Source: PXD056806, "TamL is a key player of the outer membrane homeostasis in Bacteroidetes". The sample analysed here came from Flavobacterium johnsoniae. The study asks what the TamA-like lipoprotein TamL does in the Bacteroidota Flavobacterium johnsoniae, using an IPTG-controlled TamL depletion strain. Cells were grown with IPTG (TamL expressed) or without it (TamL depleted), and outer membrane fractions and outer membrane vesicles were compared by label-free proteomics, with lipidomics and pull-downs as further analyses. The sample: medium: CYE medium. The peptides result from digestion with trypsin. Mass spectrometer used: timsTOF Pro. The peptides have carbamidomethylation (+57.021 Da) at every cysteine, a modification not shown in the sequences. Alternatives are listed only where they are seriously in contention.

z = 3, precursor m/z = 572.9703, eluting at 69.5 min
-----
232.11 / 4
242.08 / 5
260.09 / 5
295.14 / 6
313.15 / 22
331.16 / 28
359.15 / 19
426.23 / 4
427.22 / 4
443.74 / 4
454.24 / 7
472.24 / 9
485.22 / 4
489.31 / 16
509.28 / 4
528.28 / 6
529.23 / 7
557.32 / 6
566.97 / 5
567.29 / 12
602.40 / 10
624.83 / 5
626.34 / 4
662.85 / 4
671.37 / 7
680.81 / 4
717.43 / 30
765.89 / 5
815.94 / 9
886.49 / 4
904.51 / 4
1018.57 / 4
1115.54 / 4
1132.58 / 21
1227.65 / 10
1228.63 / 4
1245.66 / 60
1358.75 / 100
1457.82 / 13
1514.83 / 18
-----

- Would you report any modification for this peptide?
  Yes, the peptide has deamidation on N2.

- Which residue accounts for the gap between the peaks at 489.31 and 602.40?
  A gap of 113.09 fits leucine or isoleucine (L/I), residue mass 113.08.

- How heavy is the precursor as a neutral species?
  Mass (neutral) 1715.889 Da, computed as (m/z − 1.00728) × 3.

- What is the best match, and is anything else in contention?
  SN(+0.98)GVILDNWDLSVKR
Certainty: 95%

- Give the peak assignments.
  242.08 [b3-H2O+]; 260.09 [b3+]; 331.16 [a4+]; 359.15 [b4+]; 443.74 [y7-NH3++]; 472.24 [b5+]; 489.31 [y4+]; 509.28 [y8++]; 566.97 [p-H2O+++]; 567.29 [p-NH3+++]; 602.40 [y5+]; 671.37 [y11-NH3++]; 717.43 [y6+]; 886.49 [y7-NH3+]; 1115.54 [y9-NH3+]; 1132.58 [y9+]; 1227.65 [y10-H2O+]; 1228.63 [y10-NH3+]; 1245.66 [y10+]; 1358.75 [y11+]; 1457.82 [y12+]; 1514.83 [y13+]

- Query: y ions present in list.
  y4, y5, y6, y8, y9, y10, y11, y12 and y13.